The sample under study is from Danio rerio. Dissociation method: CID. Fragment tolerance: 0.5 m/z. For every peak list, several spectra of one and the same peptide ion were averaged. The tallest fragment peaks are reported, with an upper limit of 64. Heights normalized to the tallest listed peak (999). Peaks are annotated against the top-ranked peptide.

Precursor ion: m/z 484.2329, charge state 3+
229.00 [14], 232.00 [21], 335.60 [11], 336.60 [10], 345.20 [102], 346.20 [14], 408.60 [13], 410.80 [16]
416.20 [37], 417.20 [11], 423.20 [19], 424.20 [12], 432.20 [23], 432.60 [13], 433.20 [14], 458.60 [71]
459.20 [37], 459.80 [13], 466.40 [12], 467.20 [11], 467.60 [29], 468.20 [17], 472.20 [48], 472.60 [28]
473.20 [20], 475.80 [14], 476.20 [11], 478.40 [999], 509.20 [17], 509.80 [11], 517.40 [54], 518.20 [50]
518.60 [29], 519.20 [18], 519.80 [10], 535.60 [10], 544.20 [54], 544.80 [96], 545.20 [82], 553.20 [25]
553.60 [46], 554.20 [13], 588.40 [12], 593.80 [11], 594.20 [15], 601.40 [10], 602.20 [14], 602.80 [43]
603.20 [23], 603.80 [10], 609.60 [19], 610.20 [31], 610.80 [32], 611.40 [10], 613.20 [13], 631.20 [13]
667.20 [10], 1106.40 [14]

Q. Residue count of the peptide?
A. Length: 14 residues.

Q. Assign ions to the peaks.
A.
232.00 y2+
345.20 y3+
416.20 y4+
517.40 y5+
432.20 b8++
467.60 b9++
553.60 b11++
610.20 b12++
602.80 y12-H2O++
458.60 b9-H2O++
544.80 b11-H2O++
478.40 parent-H2O+++
417.20 y4+ M+1

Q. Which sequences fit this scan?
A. VEEDGTMTATAIGR
Certainty: 99%

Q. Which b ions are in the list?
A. b8, b9, b11 and b12.

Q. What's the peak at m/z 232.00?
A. m/z 232.00 is y2+: the last 2 residues (GR), charge 1+.

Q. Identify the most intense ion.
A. The peak at m/z 478.40 is parent-H2O+++: the whole peptide after loss of water.